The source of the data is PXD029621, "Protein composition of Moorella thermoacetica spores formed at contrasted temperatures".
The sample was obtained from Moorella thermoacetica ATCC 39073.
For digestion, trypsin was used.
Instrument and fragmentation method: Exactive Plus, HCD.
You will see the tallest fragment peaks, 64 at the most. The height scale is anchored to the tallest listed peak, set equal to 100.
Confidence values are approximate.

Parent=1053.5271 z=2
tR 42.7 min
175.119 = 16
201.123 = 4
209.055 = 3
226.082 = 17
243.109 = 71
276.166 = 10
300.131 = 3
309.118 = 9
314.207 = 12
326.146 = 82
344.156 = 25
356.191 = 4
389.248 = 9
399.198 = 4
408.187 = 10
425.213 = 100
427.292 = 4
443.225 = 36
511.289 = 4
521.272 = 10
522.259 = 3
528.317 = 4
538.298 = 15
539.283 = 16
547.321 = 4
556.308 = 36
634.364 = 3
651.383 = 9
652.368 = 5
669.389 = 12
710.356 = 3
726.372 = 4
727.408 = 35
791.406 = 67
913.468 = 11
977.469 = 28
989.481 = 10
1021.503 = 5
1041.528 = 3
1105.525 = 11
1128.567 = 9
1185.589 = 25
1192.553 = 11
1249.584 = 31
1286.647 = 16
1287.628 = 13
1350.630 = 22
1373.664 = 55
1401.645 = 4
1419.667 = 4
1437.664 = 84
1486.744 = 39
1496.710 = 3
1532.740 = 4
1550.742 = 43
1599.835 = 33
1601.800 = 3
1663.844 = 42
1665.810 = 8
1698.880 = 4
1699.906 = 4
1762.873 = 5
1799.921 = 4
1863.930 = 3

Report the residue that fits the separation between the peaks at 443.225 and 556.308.
The gap equals 113.083 and corresponds to leucine or isoleucine (L/I), which has a residue mass of 113.084.

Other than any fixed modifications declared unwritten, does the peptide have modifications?
Yes. On the peptide: oxidation on M15.

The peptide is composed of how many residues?
It contains 20 residues.

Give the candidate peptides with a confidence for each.
#1 NQTVIISTGSQGEPM[+15.9949]SALTR: 0.99

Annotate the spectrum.
175.119 = y1, 276.166 = y2, 389.248 = y3, 547.321 = y5, 791.406 = y7, 977.469 = y9, 1105.525 = y10, 1192.553 = y11, 1249.584 = y12, 1350.630 = y13, 1437.664 = y14, 1550.742 = y15, 1663.844 = y16, 1863.930 = y18, 243.109 = b2, 344.156 = b3, 443.225 = b4, 556.308 = b5, 669.389 = b6, 727.408 = y7-CH4SO, 913.468 = y9-CH4SO, 1041.528 = y10-CH4SO, 1128.567 = y11-CH4SO, 1185.589 = y12-CH4SO, 1373.664 = y14-CH4SO, 1486.744 = y15-CH4SO, 1532.740 = y15-H2O, 1599.835 = y16-CH4SO, 226.082 = b2-NH3, 326.146 = b3-H2O, 425.213 = b4-H2O, 538.298 = b5-H2O, 539.283 = b5-NH3, 651.383 = b6-H2O, 652.368 = b6-NH3, 528.317 = a5, 201.123 = int TV, 314.207 = int TVI, 427.292 = int TVII